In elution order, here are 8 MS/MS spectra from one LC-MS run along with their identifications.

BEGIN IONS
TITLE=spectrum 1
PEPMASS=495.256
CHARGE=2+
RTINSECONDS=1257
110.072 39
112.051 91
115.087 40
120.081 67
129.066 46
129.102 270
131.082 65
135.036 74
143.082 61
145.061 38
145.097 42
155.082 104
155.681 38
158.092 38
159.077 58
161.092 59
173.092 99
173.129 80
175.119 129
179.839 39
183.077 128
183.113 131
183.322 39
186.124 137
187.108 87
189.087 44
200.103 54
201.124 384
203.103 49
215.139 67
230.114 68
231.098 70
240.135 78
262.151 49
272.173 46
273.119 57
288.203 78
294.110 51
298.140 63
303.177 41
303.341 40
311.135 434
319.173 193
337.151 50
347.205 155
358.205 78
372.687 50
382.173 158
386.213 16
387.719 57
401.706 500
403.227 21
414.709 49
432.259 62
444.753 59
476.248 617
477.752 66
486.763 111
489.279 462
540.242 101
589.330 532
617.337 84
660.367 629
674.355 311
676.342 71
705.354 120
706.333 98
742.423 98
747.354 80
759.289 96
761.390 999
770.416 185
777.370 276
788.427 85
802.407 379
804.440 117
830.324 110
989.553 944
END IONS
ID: EVSGQGLGSR (almost certain, 99%)
Ions assigned: 175.119 y1 +R, 262.151 y2 +S, 319.173 y3 +G, 432.259 y4 +L, 489.279 y5 +G, 617.337 y6 +Q, 674.355 y7 +G, 761.390 y8 +S, 158.092 y1-NH3, 372.687 y8-NH3++, 298.140 b3-H2O, 540.242 b6-H2O, 201.124 a2, 273.119 internal SGQ

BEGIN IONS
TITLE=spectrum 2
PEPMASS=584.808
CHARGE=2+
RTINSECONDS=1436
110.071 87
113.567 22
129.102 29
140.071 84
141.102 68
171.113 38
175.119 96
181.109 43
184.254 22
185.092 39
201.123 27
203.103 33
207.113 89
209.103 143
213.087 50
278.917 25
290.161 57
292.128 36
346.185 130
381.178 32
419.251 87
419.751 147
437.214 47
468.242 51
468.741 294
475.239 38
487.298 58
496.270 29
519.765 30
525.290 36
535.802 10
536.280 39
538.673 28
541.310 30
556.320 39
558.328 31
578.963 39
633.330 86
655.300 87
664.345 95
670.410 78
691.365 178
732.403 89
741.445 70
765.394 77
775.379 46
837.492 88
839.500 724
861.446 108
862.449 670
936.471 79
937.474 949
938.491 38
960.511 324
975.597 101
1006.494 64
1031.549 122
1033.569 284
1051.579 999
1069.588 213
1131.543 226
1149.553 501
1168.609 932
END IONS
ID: HAVEVGSTNVR (highly likely, 90%)
Ions assigned: 175.119 y1 +R, 633.330 y6, 732.403 y7 +V, 861.446 y8 +E, 960.511 y9 +V, 1031.549 y10 +A, 209.103 b2 +HA, 437.214 b4 +VE, 536.280 b5 +V, 290.161 b3-H2O, 181.109 a2, 1168.609 precursor, 110.071 imm(H)

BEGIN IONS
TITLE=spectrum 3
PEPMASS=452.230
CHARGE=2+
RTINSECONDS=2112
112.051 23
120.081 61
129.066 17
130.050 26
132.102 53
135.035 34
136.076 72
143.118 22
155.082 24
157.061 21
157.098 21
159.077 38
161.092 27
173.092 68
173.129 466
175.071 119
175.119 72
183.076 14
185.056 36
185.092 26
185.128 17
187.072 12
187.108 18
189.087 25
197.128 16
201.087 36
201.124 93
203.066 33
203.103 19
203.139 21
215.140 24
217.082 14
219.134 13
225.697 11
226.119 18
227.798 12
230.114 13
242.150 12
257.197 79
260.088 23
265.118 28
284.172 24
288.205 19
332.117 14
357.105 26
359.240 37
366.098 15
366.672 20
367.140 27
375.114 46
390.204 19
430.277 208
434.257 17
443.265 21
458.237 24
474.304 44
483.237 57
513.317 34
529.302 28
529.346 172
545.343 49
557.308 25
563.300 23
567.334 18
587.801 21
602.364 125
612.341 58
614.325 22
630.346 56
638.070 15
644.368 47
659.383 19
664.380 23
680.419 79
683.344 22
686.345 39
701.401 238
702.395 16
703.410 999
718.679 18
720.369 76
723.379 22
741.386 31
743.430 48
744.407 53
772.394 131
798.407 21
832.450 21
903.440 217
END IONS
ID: DSGDVAALR (almost certain, 99%)
Ions assigned: 175.119 y1 +R, 288.205 y2 +L, 359.240 y3 +A, 430.277 y4 +A, 529.346 y5 +V, 644.368 y6 +D, 701.401 y7 +G, 203.066 b2 +DS, 260.088 b3 +G, 375.114 b4 +D, 185.056 b2-H2O, 357.105 b4-H2O, 175.071 a2, 242.150 internal VAA

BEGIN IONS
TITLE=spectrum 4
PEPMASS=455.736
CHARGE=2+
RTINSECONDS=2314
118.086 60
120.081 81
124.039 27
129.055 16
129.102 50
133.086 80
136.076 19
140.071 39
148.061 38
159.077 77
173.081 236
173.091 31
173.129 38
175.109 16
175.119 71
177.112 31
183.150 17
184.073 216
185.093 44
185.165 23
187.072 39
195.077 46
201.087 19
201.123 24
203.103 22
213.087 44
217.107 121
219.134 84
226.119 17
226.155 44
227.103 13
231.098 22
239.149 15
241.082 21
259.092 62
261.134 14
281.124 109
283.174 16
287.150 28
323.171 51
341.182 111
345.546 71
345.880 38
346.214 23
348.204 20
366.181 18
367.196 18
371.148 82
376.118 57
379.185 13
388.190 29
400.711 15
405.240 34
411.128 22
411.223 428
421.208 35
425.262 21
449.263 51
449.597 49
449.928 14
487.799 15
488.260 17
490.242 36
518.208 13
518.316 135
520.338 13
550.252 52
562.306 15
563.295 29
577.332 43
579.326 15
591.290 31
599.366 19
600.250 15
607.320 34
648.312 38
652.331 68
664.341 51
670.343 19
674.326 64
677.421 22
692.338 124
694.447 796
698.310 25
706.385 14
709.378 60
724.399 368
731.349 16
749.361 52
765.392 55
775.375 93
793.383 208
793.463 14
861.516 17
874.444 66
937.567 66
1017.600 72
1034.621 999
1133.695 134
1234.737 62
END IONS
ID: GEFRTTTV (almost certain, 99%)
Ions assigned: 118.086 y1 +V, 219.134 y2 +T, 577.332 y5 +RTT, 724.399 y6 +F, 187.072 b2 +GE, 490.242 b4 +FR, 591.290 b5 +T, 692.338 b6 +T, 793.383 b7 +T, 201.123 y2-H2O, 706.385 y6-H2O, 674.326 b6-H2O, 775.375 b7-H2O, 388.190 b7-H2O++, 159.077 a2, 563.295 a5, 664.341 a6, 765.392 a7, 120.081 imm(F)
Looks chimeric with: ETVPKDLRHLR (3+, m/z 455.27): 175.119 y1, 231.098 b2, 425.262 y3, 670.343 b6, 694.447 y5, 937.567 y7, 1034.621 y8, 1133.695 y9, 1234.737 y10

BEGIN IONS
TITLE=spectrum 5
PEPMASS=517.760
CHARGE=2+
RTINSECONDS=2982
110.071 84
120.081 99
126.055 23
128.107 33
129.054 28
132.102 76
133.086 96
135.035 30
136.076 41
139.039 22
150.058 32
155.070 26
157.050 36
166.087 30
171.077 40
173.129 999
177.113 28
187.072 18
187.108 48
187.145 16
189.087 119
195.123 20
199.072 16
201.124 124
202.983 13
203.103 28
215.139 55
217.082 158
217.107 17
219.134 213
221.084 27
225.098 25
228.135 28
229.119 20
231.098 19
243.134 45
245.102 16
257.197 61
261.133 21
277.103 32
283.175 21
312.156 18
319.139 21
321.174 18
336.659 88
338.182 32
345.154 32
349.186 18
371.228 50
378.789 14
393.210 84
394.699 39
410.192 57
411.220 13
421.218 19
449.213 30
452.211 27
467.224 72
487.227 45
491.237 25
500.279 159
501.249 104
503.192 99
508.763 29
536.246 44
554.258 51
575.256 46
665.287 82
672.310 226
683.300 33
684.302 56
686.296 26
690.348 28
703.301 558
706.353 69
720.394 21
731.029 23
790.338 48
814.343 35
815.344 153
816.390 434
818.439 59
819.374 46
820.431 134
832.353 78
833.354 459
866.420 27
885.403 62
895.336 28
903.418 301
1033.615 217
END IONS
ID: SENRTDISL (almost certain, 98%)
Ions assigned: 132.102 y1 +L, 219.134 y2 +S, 818.439 y7, 217.082 b2 +SE, 487.227 b4 +NR, 703.301 b6 +TD, 816.390 b7 +I, 903.418 b8 +S, 452.211 b8++, 201.124 y2-H2O, 199.072 b2-H2O, 885.403 b8-H2O, 189.087 a2

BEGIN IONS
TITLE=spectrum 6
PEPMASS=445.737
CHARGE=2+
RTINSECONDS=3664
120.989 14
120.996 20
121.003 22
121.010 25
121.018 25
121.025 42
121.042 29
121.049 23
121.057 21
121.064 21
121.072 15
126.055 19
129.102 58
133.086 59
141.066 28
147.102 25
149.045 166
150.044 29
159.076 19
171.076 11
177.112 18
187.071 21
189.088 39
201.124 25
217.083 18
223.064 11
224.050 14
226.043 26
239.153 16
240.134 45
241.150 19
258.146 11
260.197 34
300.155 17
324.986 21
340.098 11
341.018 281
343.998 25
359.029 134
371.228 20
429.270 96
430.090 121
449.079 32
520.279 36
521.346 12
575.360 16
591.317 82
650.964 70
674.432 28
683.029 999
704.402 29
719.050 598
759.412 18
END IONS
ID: ADIAMEKL (highly likely, 90%)
Ions assigned: 260.197 y2 +KL, 520.279 y4 +ME, 591.317 y5 +A, 704.402 y6 +I, 187.071 b2 +AD, 300.155 b3 +I, 371.228 y3-H2O, 159.076 a2

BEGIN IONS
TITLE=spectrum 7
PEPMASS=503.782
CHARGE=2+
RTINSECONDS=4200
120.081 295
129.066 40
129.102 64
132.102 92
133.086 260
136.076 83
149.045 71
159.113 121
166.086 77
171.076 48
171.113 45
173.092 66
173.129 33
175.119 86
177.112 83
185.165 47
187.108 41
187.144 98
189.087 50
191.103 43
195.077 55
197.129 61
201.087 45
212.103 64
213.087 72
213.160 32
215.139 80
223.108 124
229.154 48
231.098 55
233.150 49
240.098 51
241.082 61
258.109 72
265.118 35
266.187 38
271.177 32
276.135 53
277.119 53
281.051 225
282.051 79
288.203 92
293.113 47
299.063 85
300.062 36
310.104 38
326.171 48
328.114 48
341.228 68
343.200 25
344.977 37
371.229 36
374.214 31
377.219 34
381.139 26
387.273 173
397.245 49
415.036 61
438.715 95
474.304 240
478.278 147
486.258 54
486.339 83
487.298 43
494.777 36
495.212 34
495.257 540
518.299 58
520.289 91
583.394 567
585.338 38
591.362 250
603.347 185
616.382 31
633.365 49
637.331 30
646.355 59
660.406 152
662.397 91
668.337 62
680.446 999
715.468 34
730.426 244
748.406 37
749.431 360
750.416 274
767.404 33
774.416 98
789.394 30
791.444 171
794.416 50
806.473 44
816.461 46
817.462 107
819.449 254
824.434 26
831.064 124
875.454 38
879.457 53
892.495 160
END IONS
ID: KELFQQTL (highly likely, 90%)
Ions assigned: 132.102 y1 +L, 233.150 y2 +T, 371.229 b3 +KEL, 518.299 b4 +F, 646.355 b5 +Q, 774.416 b6 +Q, 875.454 b7 +T, 215.139 y2-H2O, 343.200 y3-H2O, 494.777 precursor-H2O++, 120.081 imm(F)
Looks chimeric with: QEFESVRL (2+, m/z 504.26): 258.109 b2, 288.203 y2, 387.273 y3, 474.304 y4, 603.347 y5, 750.416 y6, 879.457 y7

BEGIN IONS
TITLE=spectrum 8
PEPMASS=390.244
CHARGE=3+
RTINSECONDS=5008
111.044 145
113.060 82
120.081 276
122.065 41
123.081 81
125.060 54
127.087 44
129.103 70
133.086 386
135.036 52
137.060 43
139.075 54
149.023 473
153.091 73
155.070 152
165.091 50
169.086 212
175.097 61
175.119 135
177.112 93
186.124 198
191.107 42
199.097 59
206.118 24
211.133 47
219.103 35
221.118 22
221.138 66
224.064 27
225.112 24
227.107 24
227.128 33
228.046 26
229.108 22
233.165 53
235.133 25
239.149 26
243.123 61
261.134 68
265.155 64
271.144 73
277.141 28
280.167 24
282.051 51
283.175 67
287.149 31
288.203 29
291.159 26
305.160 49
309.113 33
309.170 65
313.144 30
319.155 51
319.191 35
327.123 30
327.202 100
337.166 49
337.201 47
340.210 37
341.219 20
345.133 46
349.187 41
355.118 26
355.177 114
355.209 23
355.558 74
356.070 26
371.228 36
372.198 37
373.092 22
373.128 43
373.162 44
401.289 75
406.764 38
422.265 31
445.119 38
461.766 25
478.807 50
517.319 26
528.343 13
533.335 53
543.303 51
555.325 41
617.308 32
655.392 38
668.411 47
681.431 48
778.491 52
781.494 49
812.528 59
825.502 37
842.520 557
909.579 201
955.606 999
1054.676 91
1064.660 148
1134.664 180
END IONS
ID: NVIGIRDILR (almost certain, 99%)
Ions assigned: 175.119 y1 +R, 288.203 y2 +L, 401.289 y3 +I, 842.520 y7, 955.606 y8 +I, 1054.676 y9 +V, 327.202 b3 +NVI, 655.392 y5-NH3, 825.502 y7-NH3, 186.124 a2

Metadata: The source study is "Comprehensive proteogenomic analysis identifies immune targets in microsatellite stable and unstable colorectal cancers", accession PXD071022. The sample analysed here came from Homo sapiens. Sample conditions: material: primary tumor tissue (colon); clinical group: colorectal adenocarcinoma; extract: HLA class I peptides (W6/32 immunoprecipitation). The analysis was done without digesting the sample with a protease. MS/MS acquired on Orbitrap Ascend.